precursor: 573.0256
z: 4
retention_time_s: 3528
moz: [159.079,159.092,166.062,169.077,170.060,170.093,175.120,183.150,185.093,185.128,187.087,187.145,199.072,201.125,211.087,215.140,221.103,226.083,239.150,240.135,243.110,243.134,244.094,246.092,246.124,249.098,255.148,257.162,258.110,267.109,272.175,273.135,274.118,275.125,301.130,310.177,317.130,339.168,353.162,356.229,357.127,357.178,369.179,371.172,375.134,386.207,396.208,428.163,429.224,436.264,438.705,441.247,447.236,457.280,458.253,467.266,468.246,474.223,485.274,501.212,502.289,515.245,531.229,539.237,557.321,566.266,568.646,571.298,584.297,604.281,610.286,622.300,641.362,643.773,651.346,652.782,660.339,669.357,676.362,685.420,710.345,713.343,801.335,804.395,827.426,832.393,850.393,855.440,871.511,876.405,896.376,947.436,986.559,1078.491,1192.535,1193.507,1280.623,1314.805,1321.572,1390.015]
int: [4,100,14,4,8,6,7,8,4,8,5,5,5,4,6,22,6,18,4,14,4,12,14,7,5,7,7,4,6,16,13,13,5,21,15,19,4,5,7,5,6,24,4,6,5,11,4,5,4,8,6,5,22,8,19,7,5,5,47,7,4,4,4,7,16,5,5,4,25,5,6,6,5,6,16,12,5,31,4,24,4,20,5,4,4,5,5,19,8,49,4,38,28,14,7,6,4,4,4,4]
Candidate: KQEVPSWLENMAYEHHYK (99%)
Modified residues: none | Chemical formula: C104H149N27O30S | Calculated mass: 2288.0684 Da | Error: +2.1 ppm | Explained intensity: 68% | Cleavages seen: 14 of 17
Peak assignments:
ion	m/z
W immonium	159.092
b3-NH3++	185.093
int. LE-CO	215.140
int. EN-H2O	226.083
b2-H2O	239.150
b2-NH3	240.135
int. LE	243.134
int. EN	244.094
int. NM	246.092
int. SW-CO	246.124
int. EH-H2O	249.098
b2	257.162
int. QE	258.110
int. EH	267.109
int. HY-CO	273.135
int. SW	274.118
int. HH	275.125
int. HY	301.130
y2	310.177
int. NMA	317.130
int. PSW-H2O	353.162
int. ENM-H2O	357.127
y5++	357.178
b3-NH3	369.179
int. PSW	371.172
int. ENM	375.134
b3	386.207
y3-H2O	429.224
y6++	438.705
y3	447.236
a4	457.280
b4-H2O	467.266
b4-NH3	468.246
y7++	474.223
b4	485.274
int. AYEH	501.212
y8-NH3++	531.229
y4	584.297
a6	641.362
b6-H2O	651.346
y10-NH3++	652.782
b6	669.357
y5	713.343
b7	855.440
y6	876.405
y7	947.436
y8	1078.491
y9	1192.535
y10	1321.572

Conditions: Derived from Homo sapiens. Sample details: material: cultured colon cancer cells; method: Q Exactive LC-MS/MS. Fragmentation method: HCD.